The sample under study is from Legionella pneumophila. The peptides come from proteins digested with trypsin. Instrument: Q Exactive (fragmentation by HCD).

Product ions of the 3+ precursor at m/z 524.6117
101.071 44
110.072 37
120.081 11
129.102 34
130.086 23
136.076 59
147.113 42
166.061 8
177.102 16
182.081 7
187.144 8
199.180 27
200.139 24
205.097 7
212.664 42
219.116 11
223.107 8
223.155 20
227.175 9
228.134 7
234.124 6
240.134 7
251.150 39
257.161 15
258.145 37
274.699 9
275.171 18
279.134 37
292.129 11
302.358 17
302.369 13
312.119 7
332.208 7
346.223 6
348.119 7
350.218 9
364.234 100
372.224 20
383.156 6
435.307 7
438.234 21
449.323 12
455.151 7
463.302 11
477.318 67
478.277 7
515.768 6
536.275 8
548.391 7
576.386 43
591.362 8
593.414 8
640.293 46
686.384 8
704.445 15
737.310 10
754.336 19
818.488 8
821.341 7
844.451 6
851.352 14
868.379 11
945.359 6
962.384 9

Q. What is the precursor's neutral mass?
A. In daltons, 1570.813, from (m/z − 1.00728) × 3.

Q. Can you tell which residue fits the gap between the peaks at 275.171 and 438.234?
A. Between the peaks lies a gap of 163.063, matching tyrosine (Y), for which the residue mass is 163.063.

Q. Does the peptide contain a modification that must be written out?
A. No, none.

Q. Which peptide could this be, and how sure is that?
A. IIHIVQNNDSYQK
ID confidence: 99%

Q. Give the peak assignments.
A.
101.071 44 Imm-Q
110.072 37 Imm-H
120.081 11 none
129.102 34 y1-18
130.086 23 y1-17
136.076 59 Imm-Y
147.113 42 y1
166.061 8 none
177.102 16 none
182.081 7 none
187.144 8 none
199.180 27 a2
200.139 24 internal-VQ-28
205.097 7 none
212.664 42 none
219.116 11 none
223.107 8 none
223.155 20 internal-IH-28
227.175 9 b2
228.134 7 internal-VQ
234.124 6 none
240.134 7 none
251.150 39 internal-IH
257.161 15 y2-18
258.145 37 y2-17
274.699 9 none
275.171 18 y2
279.134 37 none
292.129 11 internal-YQ
302.358 17 none
302.369 13 none
312.119 7 none
332.208 7 none
346.223 6 b3-18
348.119 7 none
350.218 9 internal-HIV
364.234 100 b3
372.224 20 none
383.156 6 none
435.307 7 none
438.234 21 y3
449.323 12 a4
455.151 7 none
463.302 11 internal-IHIV
477.318 67 b4
478.277 7 internal-HIVQ
515.768 6 b9-17^2+
536.275 8 none
548.391 7 a5
576.386 43 b5
591.362 8 none
593.414 8 none
640.293 46 y5
686.384 8 none
704.445 15 b6
737.310 10 y6-17
754.336 19 y6
818.488 8 b7
821.341 7 none
844.451 6 none
851.352 14 y7-17
868.379 11 y7
945.359 6 none
962.384 9 none

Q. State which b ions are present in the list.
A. b2, b3, b4, b5, b6 and b7.

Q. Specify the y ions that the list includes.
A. y1, y2, y3, y5, y6 and y7.

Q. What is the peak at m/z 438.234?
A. m/z 438.234: y3, the last 3 residues (YQK), charge 1+.

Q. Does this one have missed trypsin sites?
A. No missed cleavages.